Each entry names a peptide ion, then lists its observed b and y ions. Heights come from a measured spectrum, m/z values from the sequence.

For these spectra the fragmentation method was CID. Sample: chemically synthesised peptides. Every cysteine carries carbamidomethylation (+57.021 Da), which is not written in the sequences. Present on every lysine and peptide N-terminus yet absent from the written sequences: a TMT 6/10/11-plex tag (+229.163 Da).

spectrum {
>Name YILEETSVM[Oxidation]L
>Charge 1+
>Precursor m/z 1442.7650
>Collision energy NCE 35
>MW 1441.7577
m/e height ion
506.318 0.16 b2
619.402 0.19 b3
748.444 0.48 b4
877.487 0.71 b5
978.535 0.81 b6
1065.567 0.74 b7
1164.635 0.97 b8
1311.670 1.00 b9
}

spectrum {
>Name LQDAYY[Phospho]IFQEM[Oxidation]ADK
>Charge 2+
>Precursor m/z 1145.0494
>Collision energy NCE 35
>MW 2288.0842
m/e height ion
343.254 0.02 b1
376.276 0.13 y1
471.313 0.03 b2
491.303 0.02 y2
562.340 0.02 y3
586.340 0.28 b3
657.377 0.06 b4
709.375 0.02 y4
820.440 0.07 b5
838.418 0.04 y5
966.476 0.04 y6
973.926 0.02 y13++
1063.470 0.08 b6
1113.545 1.00 y7
1176.554 0.06 b7
1226.629 0.04 y8
1323.622 0.06 b8
1451.681 0.04 b9
1469.658 0.03 y9
1580.724 0.05 b10
1632.722 0.02 y10
1703.759 0.11 y11
1727.759 0.01 b11
1798.796 0.01 b12
1818.786 0.02 y12
1913.823 0.08 b13
}

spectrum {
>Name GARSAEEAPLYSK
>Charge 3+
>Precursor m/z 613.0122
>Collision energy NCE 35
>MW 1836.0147
m/e height ion
188.642 0.02 y1++
232.158 0.01 y2++
257.669 0.04 b3++
287.192 0.04 b1
301.185 0.03 b4++
313.689 0.02 y3++
336.703 0.04 b5++
358.229 0.03 b2
370.231 0.02 y4++
376.276 0.35 y1
401.224 0.33 b6++
418.758 0.18 y5++
454.276 0.02 y6++
463.308 0.55 y2
465.746 1.00 b7++
501.264 0.79 b8++
514.330 0.07 b3
518.797 0.07 y7++
549.791 0.88 b9++
583.319 0.19 y8++
601.362 0.33 b4
606.333 0.38 b10++
618.837 0.03 y9++
626.371 0.76 y3
662.353 0.02 y10++
672.399 0.04 b5
687.864 0.38 b11++
731.380 0.16 b12++
739.455 0.42 y4
740.404 0.26 y11++
775.922 0.05 y12++
801.442 0.08 b6
836.508 0.66 y5
907.545 0.24 y6
930.484 0.12 b7
1001.521 0.37 b8
1036.588 0.07 y7
1211.658 0.05 b10
1374.721 0.03 b11
}

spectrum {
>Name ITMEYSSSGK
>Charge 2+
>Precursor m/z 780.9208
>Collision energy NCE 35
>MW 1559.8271
m/e height ion
343.254 0.45 b1
376.276 0.44 y1
433.297 0.27 y2
444.302 0.22 b2
520.329 0.18 y3
559.273 0.17 y8++
575.342 0.23 b3
607.361 0.29 y4
609.797 0.05 y9++
694.393 0.52 y5
704.385 1.00 b4
857.457 0.52 y6
867.448 0.24 b5
954.480 0.10 b6
986.499 0.23 y7
1041.512 0.20 b7
1117.540 0.17 y8
1128.544 0.01 b8
1185.566 0.10 b9
1218.587 0.25 y9
}

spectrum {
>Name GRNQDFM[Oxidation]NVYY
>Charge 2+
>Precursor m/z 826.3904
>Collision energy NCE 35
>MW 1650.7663
m/e height ion
345.145 0.09 y2
400.714 0.16 b5++
443.293 0.03 b2
444.213 0.03 y3
474.248 0.05 b6++
547.766 0.05 b7++
557.336 0.02 b3
558.256 0.03 y4
604.788 0.25 b8++
654.322 1.00 b9++
685.394 0.05 b4
705.291 0.20 y5
735.854 0.55 b10++
800.421 0.62 b5
852.360 0.04 y6
947.490 0.05 b6
1094.525 0.03 b7
1095.445 0.02 y8
1208.568 0.02 b8
1209.488 0.02 y9
1307.636 0.06 b9
}

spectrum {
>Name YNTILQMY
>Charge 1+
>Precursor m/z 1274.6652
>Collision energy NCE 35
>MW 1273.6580
m/e height ion
393.234 0.09 b1
507.276 0.24 b2
608.324 0.50 b3
721.408 0.88 b4
834.492 0.79 b5
882.439 0.29 y7
962.551 1.00 b6
1093.591 0.53 b7
}

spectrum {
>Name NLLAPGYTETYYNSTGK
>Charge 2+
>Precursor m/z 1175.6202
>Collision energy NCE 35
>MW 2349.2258
m/e height ion
344.213 0.10 b1
376.276 0.01 y1
433.297 0.03 y2
457.297 0.29 b2
534.345 0.03 y3
570.381 0.52 b3
621.377 0.05 y4
641.418 0.72 b4
735.420 0.08 y5
738.471 0.01 b5
795.493 0.03 b6
855.415 0.04 y13++
890.933 0.01 y14++
898.483 0.14 y6
958.556 0.07 b7
1059.604 0.04 b8
1061.547 0.09 y7
1162.594 0.06 y8
1188.646 0.03 b9
1289.694 0.03 b10
1291.637 0.06 y9
1392.684 0.12 y10
1452.757 0.03 b11
1555.748 0.05 y11
1612.769 0.07 y12
1615.821 0.03 b12
1709.822 1.00 y13
1729.864 0.02 b13
1780.859 0.24 y14
1893.943 0.07 y15
1917.943 0.01 b15
}

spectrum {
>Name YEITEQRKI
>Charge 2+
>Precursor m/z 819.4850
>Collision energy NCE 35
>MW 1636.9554
m/e height ion
387.263 0.05 y4++
393.234 0.20 b1
489.360 0.21 y2
502.309 0.05 y6++
522.276 0.65 b2
558.851 0.29 y7++
575.309 0.07 b7++
623.372 0.05 y8++
635.360 0.28 b3
645.461 0.08 y3
736.408 0.22 b4
753.938 0.79 b8++
773.519 1.00 y4
865.450 0.70 b5
902.562 0.11 y5
993.509 0.09 b6
1003.610 0.37 y6
1116.694 0.41 y7
1149.610 0.18 b7
1245.736 0.26 y8
}

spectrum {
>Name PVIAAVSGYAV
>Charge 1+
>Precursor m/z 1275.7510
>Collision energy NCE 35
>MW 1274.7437
m/e height ion
426.291 0.07 b2
539.375 0.17 b3
610.413 0.25 b4
681.450 0.39 b5
737.383 0.03 y8
780.518 0.49 b6
850.467 0.04 y9
867.550 0.22 b7
924.572 0.19 b8
1087.635 0.57 b9
1158.672 1.00 b10
}